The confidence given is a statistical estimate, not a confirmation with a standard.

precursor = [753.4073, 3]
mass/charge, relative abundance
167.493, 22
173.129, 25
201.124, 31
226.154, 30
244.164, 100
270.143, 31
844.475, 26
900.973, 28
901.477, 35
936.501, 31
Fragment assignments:
244.164	y2
844.475	y8
936.501	y18++
201.124	b2
900.973	b18++
226.154	y2-H2O
270.143	b3-H2O
173.129	a2
901.477	b18++ isotope
Top hit: VTSVAGAGKEAKWEGTIDLTPK
Conf.: 60%
Not ruled out: none in contention

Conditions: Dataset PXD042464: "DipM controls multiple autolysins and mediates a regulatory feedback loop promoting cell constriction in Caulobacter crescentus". Sample from Caulobacter vibrioides. Experimental condition: strain: NA1000 derivative; material: cells; extract: anti-FLAG co-immunoprecipitation after formaldehyde crosslinking. Protein cleavage by trypsin. MS instrument: Q Exactive Plus | fragmentation: HCD.